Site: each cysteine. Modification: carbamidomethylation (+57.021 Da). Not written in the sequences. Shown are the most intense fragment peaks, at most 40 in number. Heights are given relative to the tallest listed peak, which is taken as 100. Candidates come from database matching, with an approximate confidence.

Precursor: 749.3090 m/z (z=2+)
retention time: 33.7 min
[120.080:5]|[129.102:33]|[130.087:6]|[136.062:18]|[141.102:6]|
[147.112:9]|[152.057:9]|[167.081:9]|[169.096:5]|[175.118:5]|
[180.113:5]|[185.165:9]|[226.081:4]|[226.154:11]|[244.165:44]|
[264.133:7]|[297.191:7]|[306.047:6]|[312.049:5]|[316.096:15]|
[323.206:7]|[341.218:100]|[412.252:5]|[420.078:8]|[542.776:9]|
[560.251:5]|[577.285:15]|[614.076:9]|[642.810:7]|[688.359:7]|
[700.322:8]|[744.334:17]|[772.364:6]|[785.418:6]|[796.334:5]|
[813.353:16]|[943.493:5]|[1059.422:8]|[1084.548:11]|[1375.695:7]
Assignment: DMS(ph)PSKDNMAPPK
Match confidence: very high
Runners-up: none in contention
Chemical formula: C58H97N16O24PS2; Error: -0.4 ppm; Explained intensity: 64%; Cleavages seen: 6 of 12; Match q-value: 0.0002
Fragment annotation: 129.102 is y1-H2O, 130.087 is y1-NH3, 141.102 is int. AP-CO, 147.112 is y1, 169.096 is int. AP, 226.154 is y2-H2O, 244.165 is y2, 316.096 is b3-H3PO4, 323.206 is y3-H2O, 341.218 is y3, 412.252 is y4, 542.776 is y10²⁺, 577.285 is y11-H3PO4²⁺, 642.810 is y12-H3PO4²⁺, 700.322 is parent-H3PO4²⁺, 772.364 is y7, 1059.422 is b10-H3PO4, 1084.548 is y10

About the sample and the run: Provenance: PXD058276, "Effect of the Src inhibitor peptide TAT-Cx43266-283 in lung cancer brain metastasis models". Taxonomy: Mus musculus. Lysis in 8 M urea/HEPES with phosphatase inhibitors, reduction with DTT, alkylation with iodoacetamide, immobilized trypsin digestion, AssayMAP Bravo desalting and TiO2 phosphopeptide enrichment; LC-MS/MS on a Q Exactive. Sample conditions: extract: phosphopeptides (titanium dioxide enrichment). The protease here was trypsin. Instrument: Q Exactive.